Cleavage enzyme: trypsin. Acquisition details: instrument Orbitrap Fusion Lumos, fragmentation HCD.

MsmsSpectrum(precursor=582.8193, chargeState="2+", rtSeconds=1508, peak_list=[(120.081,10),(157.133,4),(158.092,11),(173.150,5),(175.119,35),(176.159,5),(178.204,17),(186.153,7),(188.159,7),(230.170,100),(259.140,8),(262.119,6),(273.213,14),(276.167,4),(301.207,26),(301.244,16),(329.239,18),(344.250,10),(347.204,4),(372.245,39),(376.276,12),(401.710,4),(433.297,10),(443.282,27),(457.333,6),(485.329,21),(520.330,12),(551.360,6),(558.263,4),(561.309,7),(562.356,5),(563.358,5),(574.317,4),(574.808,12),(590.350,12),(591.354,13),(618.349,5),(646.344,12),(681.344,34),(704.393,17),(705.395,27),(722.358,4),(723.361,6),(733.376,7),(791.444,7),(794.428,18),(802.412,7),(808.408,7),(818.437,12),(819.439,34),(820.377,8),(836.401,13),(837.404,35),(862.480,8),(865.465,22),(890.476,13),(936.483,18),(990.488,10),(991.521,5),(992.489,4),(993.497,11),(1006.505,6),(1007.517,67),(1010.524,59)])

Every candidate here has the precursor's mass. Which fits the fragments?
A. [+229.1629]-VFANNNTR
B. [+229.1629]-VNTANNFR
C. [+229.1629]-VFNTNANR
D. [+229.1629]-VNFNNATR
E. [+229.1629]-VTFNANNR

Answer: D

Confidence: almost certain
Interpreted peaks:
175.119,y1 +R
276.167,y2 +T
347.204,y3 +A
722.358,y6 +FNN
836.401,y7 +N
329.239,b1 +[+229.1629]-V
443.282,b2 +N
590.350,b3 +F
704.393,b4 +N
818.437,b5 +N
158.092,y1-NH3
259.140,y2-NH3
558.263,y5-NH3
301.244,a1
562.356,a3
120.081,immonium F
230.170,tag ion